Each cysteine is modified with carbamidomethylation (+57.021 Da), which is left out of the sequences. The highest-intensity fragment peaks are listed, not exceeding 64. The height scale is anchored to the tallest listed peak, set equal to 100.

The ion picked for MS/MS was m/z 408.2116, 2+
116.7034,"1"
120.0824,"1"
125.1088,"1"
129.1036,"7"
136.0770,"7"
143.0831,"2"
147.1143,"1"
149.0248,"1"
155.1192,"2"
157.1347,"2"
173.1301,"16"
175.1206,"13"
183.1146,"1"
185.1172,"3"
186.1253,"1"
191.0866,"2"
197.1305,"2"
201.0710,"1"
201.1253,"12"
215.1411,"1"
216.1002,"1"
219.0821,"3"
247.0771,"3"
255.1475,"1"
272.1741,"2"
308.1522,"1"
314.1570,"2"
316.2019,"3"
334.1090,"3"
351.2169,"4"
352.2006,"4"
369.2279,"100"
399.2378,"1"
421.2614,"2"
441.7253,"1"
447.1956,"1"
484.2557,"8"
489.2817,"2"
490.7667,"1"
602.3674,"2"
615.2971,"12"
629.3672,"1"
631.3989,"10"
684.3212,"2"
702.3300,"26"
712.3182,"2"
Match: LSMDPPR (prob. 0.99)
Mods: none; Elemental formula: C34H58N10O11S; Monoisotopic mass: 814.4007 Da; Precursor error: +9.7 ppm; Bonds covered: 6 of 6; Protein's organism: Homo sapiens
Ions assigned: y1 175.1206, y2 272.1741, y3 369.2279, y4 484.2557, y5 615.2971, y5++ 308.1522, y6 702.3300, b2 201.1253, b4 447.1956, y2-NH3 255.1475, y3-H2O 351.2169, y3-NH3 352.2006, y6-H2O 684.3212, b2-H2O 183.1146, b3-H2O 314.1570, a2 173.1301, int. SM-CO 191.0866, int. SM-H2O 201.0710, int. SM 219.0821, int. MD 247.0771, int. SMD 334.1090

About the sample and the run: Source organism: Homo sapiens. Fragmentation method: HCD.